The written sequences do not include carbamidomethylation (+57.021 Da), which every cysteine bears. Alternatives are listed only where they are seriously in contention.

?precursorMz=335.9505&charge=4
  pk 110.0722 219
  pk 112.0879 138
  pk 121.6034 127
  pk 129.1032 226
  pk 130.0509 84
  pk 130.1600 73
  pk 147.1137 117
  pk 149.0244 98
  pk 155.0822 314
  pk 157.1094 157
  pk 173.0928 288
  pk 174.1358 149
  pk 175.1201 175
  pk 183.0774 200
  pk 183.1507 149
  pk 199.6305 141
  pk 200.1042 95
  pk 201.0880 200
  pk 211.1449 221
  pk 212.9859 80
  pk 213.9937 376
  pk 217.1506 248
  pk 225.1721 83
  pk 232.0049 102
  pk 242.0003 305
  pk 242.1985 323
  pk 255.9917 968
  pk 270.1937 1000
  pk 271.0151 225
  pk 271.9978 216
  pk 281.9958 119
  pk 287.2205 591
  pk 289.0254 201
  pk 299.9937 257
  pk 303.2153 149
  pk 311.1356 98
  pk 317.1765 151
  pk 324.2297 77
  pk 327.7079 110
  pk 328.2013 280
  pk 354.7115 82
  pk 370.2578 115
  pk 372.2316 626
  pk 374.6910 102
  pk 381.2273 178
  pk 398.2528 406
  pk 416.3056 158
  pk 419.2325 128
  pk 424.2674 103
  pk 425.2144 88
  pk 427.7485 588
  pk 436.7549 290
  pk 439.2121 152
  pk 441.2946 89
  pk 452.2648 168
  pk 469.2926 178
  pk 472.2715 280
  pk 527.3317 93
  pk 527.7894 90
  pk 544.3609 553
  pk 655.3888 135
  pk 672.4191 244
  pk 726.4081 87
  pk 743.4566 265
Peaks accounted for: [(270.1937, "b2"), (372.2316, "y6(2+)"), (427.7485, "y7-H2O(2+)"), (544.3609, "y4"), (398.2528, "b3"), (242.1985, "a2"), (436.7549, "y7(2+)"), (173.0928, "internal AE-CO"), (328.2013, "y5-NH3(2+)"), (472.2715, "y8(2+)"), (743.4566, "y6"), (672.4191, "y5"), (129.1032, "y1-H2O"), (183.0774, "internal AE-H2O"), (201.0880, "internal AE"), (381.2273, "b3-NH3"), (469.2926, "b4"), (452.2648, "b4-NH3"), (416.3056, "y3"), (303.2153, "y2"), (199.6305, "b3(2+)"), (112.0879, "imm R-NH3"), (655.3888, "y5-NH3"), (147.1137, "y1"), (370.2578, "a3"), (200.1042, "internal QA"), (527.3317, "y4-NH3"), (527.7894, "y9-NH3(2+)"), (441.2946, "a4")]
Candidates, best first:
1) RLQAEAQQLRK (near certain, 99%)
PTMs: none; Molecular formula: C56H101N21O17; Monoisotopic mass: 1339.7684 Da; Precursor error: +3.3 ppm; Matched intensity: 53%; Protein match: Hsp90 co-chaperone Cdc37 (CDC37, Q16543); Organism: Homo sapiens; Residues whose order the peaks leave open: R1-L2

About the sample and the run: Organism of origin: Homo sapiens. Dissociation method: HCD.